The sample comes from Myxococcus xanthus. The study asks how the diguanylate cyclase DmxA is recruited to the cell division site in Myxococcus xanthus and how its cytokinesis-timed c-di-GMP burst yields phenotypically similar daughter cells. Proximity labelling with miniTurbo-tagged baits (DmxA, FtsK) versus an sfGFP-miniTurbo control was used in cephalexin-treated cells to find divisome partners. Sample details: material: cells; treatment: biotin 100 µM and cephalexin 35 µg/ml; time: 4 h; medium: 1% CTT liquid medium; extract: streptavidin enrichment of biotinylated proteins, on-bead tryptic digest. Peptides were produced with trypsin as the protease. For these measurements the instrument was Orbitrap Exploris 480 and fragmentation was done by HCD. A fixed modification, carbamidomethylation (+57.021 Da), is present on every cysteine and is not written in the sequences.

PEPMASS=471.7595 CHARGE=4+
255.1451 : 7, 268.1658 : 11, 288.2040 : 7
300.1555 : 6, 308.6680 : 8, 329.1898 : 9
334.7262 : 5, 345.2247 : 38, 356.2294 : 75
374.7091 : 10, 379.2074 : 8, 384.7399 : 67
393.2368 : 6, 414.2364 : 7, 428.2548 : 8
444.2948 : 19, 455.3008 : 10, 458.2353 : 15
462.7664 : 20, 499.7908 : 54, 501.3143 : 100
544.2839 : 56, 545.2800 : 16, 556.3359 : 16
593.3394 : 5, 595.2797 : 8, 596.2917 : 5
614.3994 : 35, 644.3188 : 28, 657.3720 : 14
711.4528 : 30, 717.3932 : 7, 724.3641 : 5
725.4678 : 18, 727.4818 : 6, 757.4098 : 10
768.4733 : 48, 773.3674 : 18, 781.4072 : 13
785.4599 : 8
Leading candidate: TAKEDVELGGVKIPQGSR
Certainty: highly likely, 90%
Chemical formula: C80H138N24O28 | Theoretical neutral mass: 1883.0112 Da | Precursor mass error: -1.2 ppm | Share of listed intensity explained: 29% | Cleavages seen: 6 of 17 | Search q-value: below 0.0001 | Source protein: Cytochrome P450 (HNV28_30780, A0A7Y4INR4) | Taxon: Myxococcus xanthus | Residues whose order the peaks leave open: T1-V6, G9-V11, P14-R18
Fragment ions: int ELG = 300.1555, y6^2 = 329.1898, y7^2 = 393.2368, y12^3 = 414.2364, y9-17^2 = 462.7664, y10^2 = 499.7908, y5 = 544.2839, y11^2 = 556.3359, b6 = 644.3188, y6 = 657.3720, b7 = 773.3674, y7 = 785.4599
Likely interfering peptide: SSGPLGVGLR/2 at m/z 471.77, with y2 = 288.2040, y3 = 345.2247, y4 = 444.2948, y5 = 501.3143, y6 = 614.3994, y7 = 711.4528, y8 = 768.4733